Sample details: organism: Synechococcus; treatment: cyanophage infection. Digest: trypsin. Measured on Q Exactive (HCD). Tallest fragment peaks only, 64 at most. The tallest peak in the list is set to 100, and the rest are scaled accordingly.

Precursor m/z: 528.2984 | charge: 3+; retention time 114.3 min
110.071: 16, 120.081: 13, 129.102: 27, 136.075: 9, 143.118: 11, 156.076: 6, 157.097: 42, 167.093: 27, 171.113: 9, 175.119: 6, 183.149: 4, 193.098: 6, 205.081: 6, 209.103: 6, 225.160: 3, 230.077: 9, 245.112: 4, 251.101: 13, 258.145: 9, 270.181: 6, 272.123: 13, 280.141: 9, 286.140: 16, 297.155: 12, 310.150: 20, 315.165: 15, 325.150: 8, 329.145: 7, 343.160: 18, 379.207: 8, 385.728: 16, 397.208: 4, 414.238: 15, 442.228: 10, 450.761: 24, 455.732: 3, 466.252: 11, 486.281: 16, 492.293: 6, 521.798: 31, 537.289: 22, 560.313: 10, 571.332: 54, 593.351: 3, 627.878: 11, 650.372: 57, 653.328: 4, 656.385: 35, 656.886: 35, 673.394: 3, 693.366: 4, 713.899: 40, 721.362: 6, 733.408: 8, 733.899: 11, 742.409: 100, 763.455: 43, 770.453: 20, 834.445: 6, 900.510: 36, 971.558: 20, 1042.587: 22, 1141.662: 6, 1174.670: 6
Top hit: VGDGLVAAHIIAGPHR, 0.75 or anything else, 0.25
Ions assigned: 110.071 = immonium H | 129.102 = a2 | 143.118 = int(GL-CO) | 157.097 = b2 | 171.113 = int(GL) | 175.119 = y1 | 209.103 = int(AH) | 230.077 = int(GDG) | 270.181 = int(GLV) | 272.123 = b3 | 280.141 = int(AAH) | 286.140 = int(DGL) | 329.145 = b4 | 343.160 = int(GDGL) | 379.207 = int(VAAH) | 442.228 = b5 | 450.761 = y8++ | 466.252 = y4 | 486.281 = y9++ | 521.798 = y10++ | 537.289 = y5 | 571.332 = y11++ | 627.878 = y12++ | 650.372 = y6 | 656.385 = y13++ | 656.886 = y13++ M+1 | 713.899 = y14++ | 733.408 = y15-H2O++ | 733.899 = y15-NH3++ | 742.409 = y15++ | 763.455 = y7 | 900.510 = y8 | 971.558 = y9 | 1042.587 = y10 | 1141.662 = y11